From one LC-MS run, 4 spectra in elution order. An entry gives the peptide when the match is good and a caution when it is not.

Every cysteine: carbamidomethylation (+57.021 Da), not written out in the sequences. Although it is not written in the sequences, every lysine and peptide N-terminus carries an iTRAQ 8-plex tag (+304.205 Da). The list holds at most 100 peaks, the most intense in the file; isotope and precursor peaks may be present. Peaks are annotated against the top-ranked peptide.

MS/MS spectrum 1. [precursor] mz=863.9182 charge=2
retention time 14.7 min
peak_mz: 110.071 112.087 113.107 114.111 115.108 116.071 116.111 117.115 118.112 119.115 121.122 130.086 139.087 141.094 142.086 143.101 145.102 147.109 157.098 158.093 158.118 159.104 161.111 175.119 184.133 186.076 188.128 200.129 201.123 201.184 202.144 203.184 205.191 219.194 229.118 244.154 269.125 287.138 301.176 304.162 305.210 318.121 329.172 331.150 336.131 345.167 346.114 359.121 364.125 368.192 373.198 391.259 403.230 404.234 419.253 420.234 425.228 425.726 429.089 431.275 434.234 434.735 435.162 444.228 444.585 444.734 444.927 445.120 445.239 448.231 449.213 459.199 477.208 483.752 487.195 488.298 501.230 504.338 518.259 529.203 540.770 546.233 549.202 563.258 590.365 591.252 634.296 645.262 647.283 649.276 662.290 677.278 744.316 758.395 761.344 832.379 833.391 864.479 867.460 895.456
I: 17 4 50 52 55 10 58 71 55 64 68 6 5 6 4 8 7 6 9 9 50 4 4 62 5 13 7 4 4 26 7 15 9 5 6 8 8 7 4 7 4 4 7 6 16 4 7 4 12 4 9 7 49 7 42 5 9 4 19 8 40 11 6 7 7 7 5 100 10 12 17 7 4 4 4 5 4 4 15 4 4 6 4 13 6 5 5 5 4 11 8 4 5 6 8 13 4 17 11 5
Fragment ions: 110.071 is imm H; 112.087 is imm R-NH3; 113.107 is reporter ion; 114.111 is reporter ion; 115.108 is reporter ion; 116.111 is reporter ion; 117.115 is reporter ion; 118.112 is reporter ion; 119.115 is reporter ion; 121.122 is reporter ion; 158.093 is y1-NH3; 175.119 is y1; 287.138 is y2-NH3; 304.162 is y2; 305.210 is intact tag; 346.114 is internal D(-h2o)EH-H2O; 359.121 is internal NED; 364.125 is internal D(-h2o)EH; 391.259 is a1; 403.230 is y3; 404.234 is y3 isotope; 419.253 is b1; 435.162 is internal D(-h2o)EHA; 477.208 is internal ID(-h2o)EH; 483.752 is b6++; 501.230 is y4-NH3; 504.338 is a2; 518.259 is y4; 540.770 is b7++; 744.316 is y6-NH3; 758.395 is b4; 761.344 is y6; 832.379 is y7; 833.391 is y7 isotope; 867.460 is a5; 895.456 is b5
Plausible peptides:
#1 NID(-h2o)EHANEDVER	about even, 55%
#2 NIDE(-h2o)HANEDVER	less likely, 30%
Localization is not certain.

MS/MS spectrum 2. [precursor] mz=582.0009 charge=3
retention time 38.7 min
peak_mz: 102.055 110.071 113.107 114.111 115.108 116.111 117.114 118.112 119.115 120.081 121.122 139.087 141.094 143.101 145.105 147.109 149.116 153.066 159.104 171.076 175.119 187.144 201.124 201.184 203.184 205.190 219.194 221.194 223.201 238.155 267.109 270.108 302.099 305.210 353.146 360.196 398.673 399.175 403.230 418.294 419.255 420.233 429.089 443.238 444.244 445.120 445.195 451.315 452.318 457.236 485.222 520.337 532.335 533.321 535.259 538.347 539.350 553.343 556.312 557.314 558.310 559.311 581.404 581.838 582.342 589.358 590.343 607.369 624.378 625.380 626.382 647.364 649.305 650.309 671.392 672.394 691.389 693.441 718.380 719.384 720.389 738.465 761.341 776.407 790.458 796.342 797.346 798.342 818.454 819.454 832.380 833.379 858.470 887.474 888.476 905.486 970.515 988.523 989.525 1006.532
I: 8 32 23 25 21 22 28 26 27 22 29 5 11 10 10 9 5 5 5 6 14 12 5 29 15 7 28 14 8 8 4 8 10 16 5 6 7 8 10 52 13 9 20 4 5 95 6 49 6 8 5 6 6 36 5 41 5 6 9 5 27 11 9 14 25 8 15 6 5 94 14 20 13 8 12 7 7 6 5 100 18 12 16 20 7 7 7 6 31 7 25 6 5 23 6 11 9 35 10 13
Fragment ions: 102.055 is imm E; 113.107 is reporter ion; 114.111 is reporter ion; 115.108 is reporter ion; 116.111 is reporter ion; 117.114 is reporter ion; 118.112 is reporter ion; 119.115 is reporter ion; 121.122 is reporter ion; 201.124 is internal IS; 302.099 is internal N(deam)GE; 305.210 is intact tag; 418.294 is b1; 451.315 is y1; 452.318 is y1 isotope; 520.337 is y2-H2O; 533.321 is b2; 538.347 is y2; 539.350 is y2 isotope; 590.343 is b3; 607.369 is y3-H2O; 625.380 is y3; 626.382 is y3 isotope; 691.389 is a4; 719.384 is b4; 720.389 is b4 isotope; 738.465 is y4; 790.458 is a5; 818.454 is b5; 819.454 is b5 isotope; 887.474 is b6-H2O; 888.476 is b6-H2O isotope; 905.486 is b6; 988.523 is b7-H2O; 989.525 is b7-H2O isotope; 1006.532 is b7
Plausible peptides:
#1 IN(deam)GEVSTISSK	almost certain, 98%
Calculated monoisotopic mass: 1742.9876 Da; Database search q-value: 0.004

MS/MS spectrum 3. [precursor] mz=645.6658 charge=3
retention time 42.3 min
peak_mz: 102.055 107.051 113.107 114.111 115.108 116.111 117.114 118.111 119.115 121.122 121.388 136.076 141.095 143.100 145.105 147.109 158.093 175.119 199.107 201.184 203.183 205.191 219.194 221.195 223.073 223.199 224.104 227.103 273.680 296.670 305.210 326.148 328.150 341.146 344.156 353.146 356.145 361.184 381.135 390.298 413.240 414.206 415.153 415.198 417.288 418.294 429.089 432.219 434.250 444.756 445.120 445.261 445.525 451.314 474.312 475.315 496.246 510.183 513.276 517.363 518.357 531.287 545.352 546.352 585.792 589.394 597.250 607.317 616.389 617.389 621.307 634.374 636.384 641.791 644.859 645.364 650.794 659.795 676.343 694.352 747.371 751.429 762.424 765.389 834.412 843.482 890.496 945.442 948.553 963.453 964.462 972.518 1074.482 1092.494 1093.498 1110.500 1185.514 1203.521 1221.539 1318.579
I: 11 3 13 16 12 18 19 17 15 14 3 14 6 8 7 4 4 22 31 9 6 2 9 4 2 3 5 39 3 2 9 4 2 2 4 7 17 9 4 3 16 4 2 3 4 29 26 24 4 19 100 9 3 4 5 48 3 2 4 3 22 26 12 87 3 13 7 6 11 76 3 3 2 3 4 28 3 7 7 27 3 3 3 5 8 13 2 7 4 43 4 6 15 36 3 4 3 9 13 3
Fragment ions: 102.055 is imm E; 113.107 is reporter ion; 114.111 is reporter ion; 115.108 is reporter ion; 116.111 is reporter ion; 117.114 is reporter ion; 118.111 is reporter ion; 119.115 is reporter ion; 121.122 is reporter ion; 136.076 is imm Y; 158.093 is y1-NH3; 175.119 is y1; 199.107 is internal PE-CO; 227.103 is internal PE; 305.210 is intact tag; 344.156 is y3-NH3; 356.145 is internal PEE; 361.184 is y3; 390.298 is a1; 414.206 is y4-H2O; 415.198 is y4-NH3; 418.294 is b1; 432.219 is y4; 475.315 is b2; 513.276 is y5-H2O; 518.357 is a3; 531.287 is y5; 546.352 is b3; 589.394 is a4; 617.389 is b4; 650.794 is y12-H2O++; 659.795 is y12++; 676.343 is y6-H2O; 694.352 is y6; 747.371 is y7-H2O; 765.389 is y7; 834.412 is y8; 843.482 is b6; 945.442 is y9-H2O; 963.453 is y9; 964.462 is y9 isotope; 972.518 is b7; 1074.482 is y10-H2O; 1092.494 is y10; 1093.498 is y10 isotope; 1203.521 is y11-H2O; 1221.539 is y11; 1318.579 is y12
Plausible peptides:
#1 LGAAPEEES(-h2o)AYVAGER	more likely than not, 80%
#2 LGAAPEEE(-h2o)SAYVAGER	less likely, 10%
Localization is not certain.

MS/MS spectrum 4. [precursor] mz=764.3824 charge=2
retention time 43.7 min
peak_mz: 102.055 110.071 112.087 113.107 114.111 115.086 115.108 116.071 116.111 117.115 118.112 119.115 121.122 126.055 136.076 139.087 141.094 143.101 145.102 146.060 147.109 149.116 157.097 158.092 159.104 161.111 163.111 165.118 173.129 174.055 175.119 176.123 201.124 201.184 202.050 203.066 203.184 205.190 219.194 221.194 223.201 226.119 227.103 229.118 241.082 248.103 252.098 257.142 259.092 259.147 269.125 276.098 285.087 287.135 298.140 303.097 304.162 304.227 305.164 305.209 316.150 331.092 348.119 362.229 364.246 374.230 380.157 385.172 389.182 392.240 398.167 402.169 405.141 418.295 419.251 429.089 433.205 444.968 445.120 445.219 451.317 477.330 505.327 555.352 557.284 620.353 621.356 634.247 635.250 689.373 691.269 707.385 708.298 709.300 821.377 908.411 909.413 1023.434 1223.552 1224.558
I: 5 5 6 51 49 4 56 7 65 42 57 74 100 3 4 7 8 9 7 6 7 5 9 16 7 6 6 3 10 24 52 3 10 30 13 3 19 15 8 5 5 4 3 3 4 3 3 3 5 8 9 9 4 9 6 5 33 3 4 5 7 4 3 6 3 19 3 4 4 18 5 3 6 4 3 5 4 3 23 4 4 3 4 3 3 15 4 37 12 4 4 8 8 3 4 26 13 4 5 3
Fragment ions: 102.055 is imm E; 112.087 is imm R-NH3; 113.107 is reporter ion; 114.111 is reporter ion; 115.108 is reporter ion; 116.111 is reporter ion; 117.115 is reporter ion; 118.112 is reporter ion; 119.115 is reporter ion; 121.122 is reporter ion; 158.092 is y1-NH3; 175.119 is y1; 176.123 is y1 isotope; 287.135 is y2-NH3; 298.140 is internal LDS-H2O; 304.162 is y2; 305.164 is y2 isotope; 305.209 is intact tag; 316.150 is internal LDS; 364.246 is a1; 389.182 is internal LGW(diox); 392.240 is b1; 405.141 is internal GW(diox)E; 433.205 is y3; 477.330 is a2; 505.327 is b2; 620.353 is b3; 621.356 is b3 isotope; 634.247 is y4-NH3; 635.250 is y4-NH3 isotope; 689.373 is b4-H2O; 691.269 is y5-NH3; 707.385 is b4; 708.298 is y5; 709.300 is y5 isotope; 821.377 is y6; 908.411 is y7; 909.413 is y7 isotope; 1023.434 is y8
Plausible peptides:
#1 SLDSLGW(diox)EER	highly likely, 90%
Calculated monoisotopic mass: 1526.7520 Da; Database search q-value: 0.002

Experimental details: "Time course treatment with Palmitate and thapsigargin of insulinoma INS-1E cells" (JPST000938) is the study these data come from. Sample species: Rattus rattus. Digestion enzyme: trypsin. Recorded with HCD fragmentation (instrument: LTQ Orbitrap Velos).